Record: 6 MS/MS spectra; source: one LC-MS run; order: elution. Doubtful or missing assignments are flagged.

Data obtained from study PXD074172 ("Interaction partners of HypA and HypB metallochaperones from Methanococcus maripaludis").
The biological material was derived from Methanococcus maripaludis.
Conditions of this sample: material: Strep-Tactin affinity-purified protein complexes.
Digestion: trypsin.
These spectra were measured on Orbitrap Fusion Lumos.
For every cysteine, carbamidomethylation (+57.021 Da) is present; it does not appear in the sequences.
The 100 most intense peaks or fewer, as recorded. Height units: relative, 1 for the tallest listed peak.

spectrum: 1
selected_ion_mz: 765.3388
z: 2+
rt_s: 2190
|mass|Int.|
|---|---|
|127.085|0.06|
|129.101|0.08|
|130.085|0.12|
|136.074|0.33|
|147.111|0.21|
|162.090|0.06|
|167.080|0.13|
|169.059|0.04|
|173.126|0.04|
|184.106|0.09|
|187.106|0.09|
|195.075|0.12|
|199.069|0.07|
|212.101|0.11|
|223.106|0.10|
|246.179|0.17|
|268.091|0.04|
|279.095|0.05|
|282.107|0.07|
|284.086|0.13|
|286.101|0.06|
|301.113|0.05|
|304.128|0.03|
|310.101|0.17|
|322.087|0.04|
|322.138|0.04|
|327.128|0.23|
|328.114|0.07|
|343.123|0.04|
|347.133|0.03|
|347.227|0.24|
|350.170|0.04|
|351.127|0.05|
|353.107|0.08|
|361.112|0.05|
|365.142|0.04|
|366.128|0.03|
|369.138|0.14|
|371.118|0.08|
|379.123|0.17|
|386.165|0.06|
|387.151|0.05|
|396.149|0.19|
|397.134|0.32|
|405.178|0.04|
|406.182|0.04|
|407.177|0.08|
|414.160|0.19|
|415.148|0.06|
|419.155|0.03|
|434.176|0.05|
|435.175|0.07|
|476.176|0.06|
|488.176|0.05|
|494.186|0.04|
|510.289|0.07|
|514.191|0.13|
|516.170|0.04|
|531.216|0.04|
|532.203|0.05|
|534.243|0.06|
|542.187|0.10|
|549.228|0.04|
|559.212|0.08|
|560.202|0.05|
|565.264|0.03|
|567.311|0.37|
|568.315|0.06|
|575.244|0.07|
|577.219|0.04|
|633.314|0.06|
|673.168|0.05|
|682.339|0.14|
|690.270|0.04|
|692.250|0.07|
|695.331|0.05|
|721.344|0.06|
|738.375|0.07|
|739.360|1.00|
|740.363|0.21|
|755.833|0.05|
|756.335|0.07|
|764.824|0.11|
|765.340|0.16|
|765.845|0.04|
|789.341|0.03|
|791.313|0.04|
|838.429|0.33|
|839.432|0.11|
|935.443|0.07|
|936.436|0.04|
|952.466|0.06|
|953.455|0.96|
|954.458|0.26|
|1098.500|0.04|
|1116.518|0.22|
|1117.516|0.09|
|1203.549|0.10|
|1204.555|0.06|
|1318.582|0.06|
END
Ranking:
- (+26)-EGDSYDIGNGYSVK [0.30]
Assignments: 129.101 y1-H2O, 130.085 y1-NH3, 136.074 imm. Y, 147.111 y1, 195.075 b2-H2O, 246.179 y2, 310.101 b3-H2O, 328.114 b3, 387.151 a4, 397.134 b4-H2O, 415.148 b4, 560.202 b5-H2O, 756.335 prec-H2O(2+), 765.340 prec(2+), 765.845 prec(2+) iso1, 935.443 y9-NH3, 952.466 y9, 1098.500 y10-NH3

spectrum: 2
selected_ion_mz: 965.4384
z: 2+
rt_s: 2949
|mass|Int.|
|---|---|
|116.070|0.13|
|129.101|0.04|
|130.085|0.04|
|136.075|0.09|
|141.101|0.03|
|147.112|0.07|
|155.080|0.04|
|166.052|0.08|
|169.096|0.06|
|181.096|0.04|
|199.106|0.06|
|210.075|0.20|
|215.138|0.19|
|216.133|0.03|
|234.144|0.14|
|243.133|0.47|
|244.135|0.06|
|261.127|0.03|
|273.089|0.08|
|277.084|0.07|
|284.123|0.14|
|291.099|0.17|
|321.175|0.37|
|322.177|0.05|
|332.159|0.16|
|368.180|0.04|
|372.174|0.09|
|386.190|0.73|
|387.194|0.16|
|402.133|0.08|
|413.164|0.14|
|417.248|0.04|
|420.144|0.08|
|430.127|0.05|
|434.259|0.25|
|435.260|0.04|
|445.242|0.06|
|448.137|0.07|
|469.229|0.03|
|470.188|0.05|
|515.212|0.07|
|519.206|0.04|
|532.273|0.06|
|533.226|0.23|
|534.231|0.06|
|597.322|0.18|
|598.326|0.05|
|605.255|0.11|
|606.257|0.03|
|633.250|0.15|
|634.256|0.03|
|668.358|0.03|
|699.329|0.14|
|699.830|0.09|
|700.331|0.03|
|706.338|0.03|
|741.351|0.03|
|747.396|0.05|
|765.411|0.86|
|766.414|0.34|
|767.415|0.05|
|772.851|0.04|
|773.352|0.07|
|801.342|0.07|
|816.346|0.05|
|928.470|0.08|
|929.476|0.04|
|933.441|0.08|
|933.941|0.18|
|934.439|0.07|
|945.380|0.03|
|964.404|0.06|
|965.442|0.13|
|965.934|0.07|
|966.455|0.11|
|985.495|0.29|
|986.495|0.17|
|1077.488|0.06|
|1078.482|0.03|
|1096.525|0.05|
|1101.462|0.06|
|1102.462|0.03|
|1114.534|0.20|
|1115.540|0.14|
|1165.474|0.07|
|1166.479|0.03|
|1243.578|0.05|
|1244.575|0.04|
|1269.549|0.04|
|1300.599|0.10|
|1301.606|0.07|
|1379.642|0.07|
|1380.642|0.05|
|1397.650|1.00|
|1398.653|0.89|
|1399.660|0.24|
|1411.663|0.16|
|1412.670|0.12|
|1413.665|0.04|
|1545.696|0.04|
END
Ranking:
- LEE(me)M(ox)PGEEGYPAYLSSK [0.80]
- LE(me)EM(ox)PGEEGYPAYLSSK [0.05]
The site of the modification is ambiguous.
Assignments for the leading candidate: 129.101 y1-H2O, 130.085 y1-NH3, 136.075 imm. Y, 141.101 internal-PA-CO, 147.112 y1, 155.080 internal-PG, 169.096 internal-PA, 215.138 a2, 216.133 y2-H2O, 234.144 y2, 243.133 b2, 244.135 b2 iso1, 273.089 internal-E(me)M(ox)-H2O, 284.123 internal-PGE, 291.099 internal-E(me)M(ox), 321.175 y3, 322.177 y3 iso1, 332.159 internal-YPA, 368.180 b3-H2O, 386.190 b3, 387.194 b3 iso1, 402.133 internal-EE(me)M(ox)-H2O, 413.164 internal-PGEE, 420.144 internal-EE(me)M(ox), 434.259 y4, 435.260 y4 iso1, 445.242 internal-PAYL, 469.229 b4-CH4SO, 470.188 internal-PGEEG, 515.212 b4-H2O, 532.273 internal-PAYLS, 533.226 b4, 534.231 b4 iso1, 597.322 y5, 598.326 y5 iso1, 633.250 internal-PGEEGY, 634.256 internal-PGEEGY iso1, 668.358 y6, 699.329 y13(2+), 699.830 y13(2+) iso1, 700.331 y13(2+) iso2, 747.396 y7-H2O, 765.411 y7, 766.414 y7 iso1, 767.415 y7 iso2, 772.851 y14(2+), 773.352 y14(2+) iso1, 816.346 b7, 928.470 y8, 929.476 y8 iso1, 933.441 prec-CH4SO(2+), 945.380 b8, 965.442 prec(2+), 985.495 y9, 986.495 y9 iso1, 1096.525 y10-H2O, 1101.462 b10-CH4SO, 1102.462 b10-CH4SO iso1, 1114.534 y10, 1115.540 y10 iso1, 1165.474 b10, 1166.479 b10 iso1, 1243.578 y11, 1244.575 y11 iso1, 1269.549 b12-CH4SO, 1300.599 y12, 1301.606 y12 iso1, 1379.642 y13-H2O, 1380.642 y13-H2O iso1, 1397.650 y13, 1398.653 y13 iso1, 1399.660 y13 iso2, 1545.696 b14-CH4SO

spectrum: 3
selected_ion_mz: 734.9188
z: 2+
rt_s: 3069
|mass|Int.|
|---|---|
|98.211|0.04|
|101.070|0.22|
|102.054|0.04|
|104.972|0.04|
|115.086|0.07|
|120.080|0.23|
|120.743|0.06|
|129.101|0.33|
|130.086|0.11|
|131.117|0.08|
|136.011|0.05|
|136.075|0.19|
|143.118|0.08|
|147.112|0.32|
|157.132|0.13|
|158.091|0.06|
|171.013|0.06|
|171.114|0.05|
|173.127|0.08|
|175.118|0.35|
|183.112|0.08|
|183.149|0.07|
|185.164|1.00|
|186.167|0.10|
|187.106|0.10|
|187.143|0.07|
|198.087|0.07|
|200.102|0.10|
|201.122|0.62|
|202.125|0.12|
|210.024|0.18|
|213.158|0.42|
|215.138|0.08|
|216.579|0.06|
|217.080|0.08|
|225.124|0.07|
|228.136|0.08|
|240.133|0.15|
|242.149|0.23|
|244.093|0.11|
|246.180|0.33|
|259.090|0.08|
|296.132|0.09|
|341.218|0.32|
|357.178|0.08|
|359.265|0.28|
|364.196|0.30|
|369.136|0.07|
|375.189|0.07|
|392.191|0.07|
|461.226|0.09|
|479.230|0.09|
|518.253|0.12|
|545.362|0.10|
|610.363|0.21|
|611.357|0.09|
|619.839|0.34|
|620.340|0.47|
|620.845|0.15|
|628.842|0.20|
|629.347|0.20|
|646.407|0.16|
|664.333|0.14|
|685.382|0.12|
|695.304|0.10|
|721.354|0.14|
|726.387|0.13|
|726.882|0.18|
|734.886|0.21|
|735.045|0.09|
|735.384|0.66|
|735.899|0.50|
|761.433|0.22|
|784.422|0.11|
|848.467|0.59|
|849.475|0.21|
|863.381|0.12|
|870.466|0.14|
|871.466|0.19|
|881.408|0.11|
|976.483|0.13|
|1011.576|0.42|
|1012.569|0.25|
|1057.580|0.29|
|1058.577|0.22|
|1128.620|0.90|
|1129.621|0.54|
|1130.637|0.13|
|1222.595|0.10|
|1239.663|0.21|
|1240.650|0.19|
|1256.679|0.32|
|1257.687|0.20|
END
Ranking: no reliable match

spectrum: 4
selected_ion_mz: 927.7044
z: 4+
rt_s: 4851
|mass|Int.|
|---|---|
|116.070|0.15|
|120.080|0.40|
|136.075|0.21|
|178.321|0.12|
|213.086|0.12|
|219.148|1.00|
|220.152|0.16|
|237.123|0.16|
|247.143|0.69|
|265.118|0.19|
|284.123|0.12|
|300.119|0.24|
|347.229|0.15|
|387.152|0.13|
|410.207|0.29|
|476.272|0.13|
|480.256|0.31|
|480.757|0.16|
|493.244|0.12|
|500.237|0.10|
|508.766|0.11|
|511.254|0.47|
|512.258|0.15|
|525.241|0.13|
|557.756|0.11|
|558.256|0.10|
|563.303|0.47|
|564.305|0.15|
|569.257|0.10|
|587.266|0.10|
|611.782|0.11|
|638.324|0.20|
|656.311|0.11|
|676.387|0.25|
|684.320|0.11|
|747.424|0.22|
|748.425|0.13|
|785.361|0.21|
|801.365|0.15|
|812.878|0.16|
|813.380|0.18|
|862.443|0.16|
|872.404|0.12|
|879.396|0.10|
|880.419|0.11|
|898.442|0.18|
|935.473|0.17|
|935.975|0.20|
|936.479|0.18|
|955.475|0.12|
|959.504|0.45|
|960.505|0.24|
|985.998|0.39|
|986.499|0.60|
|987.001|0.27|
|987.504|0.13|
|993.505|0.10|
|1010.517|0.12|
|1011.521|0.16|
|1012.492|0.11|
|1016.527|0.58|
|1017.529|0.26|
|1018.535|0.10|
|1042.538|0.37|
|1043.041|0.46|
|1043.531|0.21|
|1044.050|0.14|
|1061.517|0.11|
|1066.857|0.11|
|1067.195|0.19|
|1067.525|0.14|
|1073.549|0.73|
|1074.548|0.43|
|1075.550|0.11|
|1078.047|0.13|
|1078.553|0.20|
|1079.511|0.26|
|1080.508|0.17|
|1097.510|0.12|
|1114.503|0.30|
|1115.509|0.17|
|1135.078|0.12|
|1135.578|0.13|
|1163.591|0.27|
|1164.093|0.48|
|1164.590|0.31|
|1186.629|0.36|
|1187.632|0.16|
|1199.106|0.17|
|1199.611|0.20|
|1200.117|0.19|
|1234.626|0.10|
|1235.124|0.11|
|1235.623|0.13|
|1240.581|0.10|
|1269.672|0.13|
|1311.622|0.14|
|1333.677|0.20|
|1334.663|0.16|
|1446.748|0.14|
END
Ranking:
- FVYTPSDSLSEAAENAIAGAGHAIM(ox)IGGPDAISETVK isolated at M+2 [0.98]
PTMs: oxidation on M25; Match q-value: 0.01
Assignments: 120.080 imm. F, 136.075 imm. Y, 213.086 internal-PD, 219.148 a2, 220.152 a2 iso1, 237.123 internal-YT-CO, 247.143 b2, 265.118 internal-YT, 284.123 internal-PDA, 300.119 internal-PSD, 347.229 y3, 387.152 internal-PSDS, 410.207 b3, 476.272 y4, 480.256 y9(2+), 480.757 y9(2+) iso1, 493.244 b4-H2O, 500.237 internal-PSDSL, 508.766 y10(2+), 511.254 b4, 512.258 b4 iso1, 563.303 y5, 564.305 y5 iso1, 587.266 internal-PSDSLS, 676.387 y6, 747.424 y7, 748.425 y7 iso1, 862.443 y8, 959.504 y9, 960.505 y9 iso1, 1016.527 y10, 1017.529 y10 iso1, 1018.535 y10 iso2, 1073.549 y11, 1074.548 y11 iso1, 1075.550 y11 iso2, 1079.511 b10-H2O, 1080.508 b10-H2O iso1, 1097.510 b10, 1186.629 y12, 1187.632 y12 iso1, 1269.672 y13-CH4SO, 1333.677 y13, 1446.748 y14

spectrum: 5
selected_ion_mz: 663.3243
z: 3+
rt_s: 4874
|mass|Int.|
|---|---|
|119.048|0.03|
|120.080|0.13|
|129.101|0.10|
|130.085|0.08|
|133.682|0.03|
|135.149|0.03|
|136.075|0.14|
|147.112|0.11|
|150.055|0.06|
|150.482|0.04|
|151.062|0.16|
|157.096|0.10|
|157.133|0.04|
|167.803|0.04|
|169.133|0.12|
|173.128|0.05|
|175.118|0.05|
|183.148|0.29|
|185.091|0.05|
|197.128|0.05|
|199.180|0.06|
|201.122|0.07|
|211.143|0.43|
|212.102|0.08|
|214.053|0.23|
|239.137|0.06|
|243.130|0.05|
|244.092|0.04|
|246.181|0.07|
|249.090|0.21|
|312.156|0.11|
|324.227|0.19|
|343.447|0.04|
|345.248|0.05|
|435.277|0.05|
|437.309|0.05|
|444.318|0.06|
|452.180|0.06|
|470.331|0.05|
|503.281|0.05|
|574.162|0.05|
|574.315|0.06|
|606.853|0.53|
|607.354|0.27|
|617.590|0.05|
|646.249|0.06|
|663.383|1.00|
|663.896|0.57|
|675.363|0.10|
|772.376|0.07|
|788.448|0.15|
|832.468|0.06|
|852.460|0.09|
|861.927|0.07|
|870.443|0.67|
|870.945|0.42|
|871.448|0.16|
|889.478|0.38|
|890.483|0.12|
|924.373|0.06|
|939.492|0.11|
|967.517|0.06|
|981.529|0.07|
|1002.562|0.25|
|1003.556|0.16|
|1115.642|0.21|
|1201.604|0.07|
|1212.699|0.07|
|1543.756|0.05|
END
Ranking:
- TM(ox)PVDVQDYILTALQDK, carrying a sodium ion in place of a proton (+21.982 Da) at an undetermined site [0.90]
Assignments: 129.101 y1-H2O, 130.085 y1-NH3, 136.075 imm. Y, 147.112 y1, 185.091 b2-CH4SO, 249.090 b2, 312.156 internal-PVD, 503.281 y4, 574.315 y5, 675.363 y6, 772.376 y13(2+), 788.448 y7, 861.927 y15-NH3(2+), 870.443 y15(2+), 870.945 y15(2+) iso1, 871.448 y15(2+) iso2, 924.373 b8, 1201.604 y10, 1543.756 y13

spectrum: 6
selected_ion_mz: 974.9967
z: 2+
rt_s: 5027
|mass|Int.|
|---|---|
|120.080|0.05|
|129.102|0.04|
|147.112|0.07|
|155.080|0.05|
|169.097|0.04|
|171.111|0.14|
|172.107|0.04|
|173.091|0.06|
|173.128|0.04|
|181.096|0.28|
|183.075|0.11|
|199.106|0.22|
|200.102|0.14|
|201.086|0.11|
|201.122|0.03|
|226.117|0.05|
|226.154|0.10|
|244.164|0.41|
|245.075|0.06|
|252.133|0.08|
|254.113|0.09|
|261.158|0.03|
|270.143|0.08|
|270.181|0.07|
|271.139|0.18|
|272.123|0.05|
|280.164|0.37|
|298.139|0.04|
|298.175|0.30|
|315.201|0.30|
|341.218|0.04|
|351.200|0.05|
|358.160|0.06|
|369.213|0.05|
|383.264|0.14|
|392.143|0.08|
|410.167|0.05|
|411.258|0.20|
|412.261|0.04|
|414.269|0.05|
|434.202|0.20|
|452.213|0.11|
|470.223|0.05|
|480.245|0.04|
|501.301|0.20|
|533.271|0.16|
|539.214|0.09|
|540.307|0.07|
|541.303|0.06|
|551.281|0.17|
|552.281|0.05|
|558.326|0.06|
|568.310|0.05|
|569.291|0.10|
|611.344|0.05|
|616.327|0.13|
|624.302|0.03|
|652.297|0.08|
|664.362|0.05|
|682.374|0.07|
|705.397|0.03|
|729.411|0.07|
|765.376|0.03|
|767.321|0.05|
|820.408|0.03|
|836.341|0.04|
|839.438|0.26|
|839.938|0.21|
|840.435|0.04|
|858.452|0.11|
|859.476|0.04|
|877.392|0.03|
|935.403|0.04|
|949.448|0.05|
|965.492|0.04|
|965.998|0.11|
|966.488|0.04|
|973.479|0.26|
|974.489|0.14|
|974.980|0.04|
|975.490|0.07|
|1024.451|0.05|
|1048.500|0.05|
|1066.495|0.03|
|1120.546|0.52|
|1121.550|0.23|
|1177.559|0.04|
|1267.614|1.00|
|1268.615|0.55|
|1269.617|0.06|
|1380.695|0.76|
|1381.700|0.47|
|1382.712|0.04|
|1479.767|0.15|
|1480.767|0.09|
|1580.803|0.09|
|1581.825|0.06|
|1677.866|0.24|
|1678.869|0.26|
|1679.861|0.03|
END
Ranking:
- Q(deam)AAPTVIFFDEIDSVAPK [0.99]
PTMs: deamidation on Q1; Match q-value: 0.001
Assignments: 120.080 imm. F, 129.102 y1-H2O, 147.112 y1, 169.097 internal-AP, 171.111 internal-VA, 173.091 a2, 173.128 internal-TV-CO, 181.096 internal-PT-H2O, 183.075 b2-H2O, 199.106 internal-PT, 201.086 b2, 201.122 internal-TV, 226.154 y2-H2O, 244.164 y2, 245.075 internal-DE, 252.133 internal-APT-H2O, 254.113 b3-H2O, 261.158 internal-IF, 270.143 internal-APT, 272.123 b3, 298.175 y3-NH3, 315.201 y3, 358.160 internal-DEI, 369.213 internal-APTV, 392.143 internal-FDE, 410.167 internal-FFD, 411.258 internal-PTVI, 412.261 internal-PTVI iso1, 414.269 y4, 452.213 b5-H2O, 470.223 b5, 501.301 y5, 539.214 internal-FFDE, 551.281 b6-H2O, 552.281 b6-H2O iso1, 558.326 internal-PTVIF, 569.291 b6, 616.327 y6, 664.362 b7-H2O, 682.374 b7, 705.397 internal-PTVIFF, 729.411 y7, 839.438 y15(2+), 839.938 y15(2+) iso1, 840.435 y15(2+) iso2, 858.452 y8, 965.998 prec-H2O(2+), 966.488 prec-NH3(2+), 1120.546 y10, 1121.550 y10 iso1, 1267.614 y11, 1268.615 y11 iso1, 1269.617 y11 iso2, 1380.695 y12, 1381.700 y12 iso1, 1382.712 y12 iso2, 1479.767 y13, 1480.767 y13 iso1, 1580.803 y14, 1677.866 y15, 1678.869 y15 iso1, 1679.861 y15 iso2